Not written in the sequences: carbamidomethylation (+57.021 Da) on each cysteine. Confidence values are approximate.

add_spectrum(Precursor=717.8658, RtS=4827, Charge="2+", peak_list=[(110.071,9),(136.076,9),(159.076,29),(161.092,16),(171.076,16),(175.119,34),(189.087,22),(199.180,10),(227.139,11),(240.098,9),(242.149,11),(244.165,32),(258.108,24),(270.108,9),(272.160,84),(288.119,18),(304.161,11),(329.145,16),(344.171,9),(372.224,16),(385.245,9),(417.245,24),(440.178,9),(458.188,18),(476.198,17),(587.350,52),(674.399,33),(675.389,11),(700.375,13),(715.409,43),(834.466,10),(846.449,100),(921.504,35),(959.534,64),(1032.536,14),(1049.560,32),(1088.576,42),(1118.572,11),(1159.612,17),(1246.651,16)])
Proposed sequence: TSSAEIMQGIIER
Certainty: 99%
Molecular formula: C59H103N17O22S
Calculated monoisotopic mass: 1433.7184 Da
Precursor error: -1.0 ppm
Matched intensity: 58%
Backbone bonds with an ion: 10 of 12
Protein match: Predicted membrane protein, contains two CBS domains (A0A0F7SVG4)
Organism: Phaffia rhodozyma
Observed mass: 1433.717 Da
Interpreted peaks: a2+ 161.09, b2-H2O+ 171.08, y1+ 175.12, b2+ 189.09, b3-H2O+ 258.11, internal SAE-H2O 270.11, internal SAE 288.12, y2+ 304.16, b4-H2O+ 329.15, y3+ 417.25, b5-H2O+ 458.19, b5+ 476.20, y5+ 587.35, y6+ 715.41, y7+ 846.45, y8+ 959.53, y9+ 1088.58, y10+ 1159.61, y11+ 1246.65
Apparently also in the isolation window: TGLIQSTTFLGAPK, charge 2, m/z 717.40; its peaks: b2+ 159.08, y2+ 244.17, b3+ 272.16, y4+ 372.22, b4+ 385.25, y8+ 834.47, y9+ 921.50, y10+ 1049.56

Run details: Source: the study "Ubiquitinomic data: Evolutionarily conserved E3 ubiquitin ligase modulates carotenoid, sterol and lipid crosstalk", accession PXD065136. The sample was prepared from Phaffia rhodozyma. Sample conditions: strain: CBS 6938; material: cells; time: 12 h culture; extract: K-ε-GG ubiquitin remnant peptide enrichment. Peptides were produced with trypsin as the protease. Spectra from Q Exactive HF-X, fragmentation method HCD.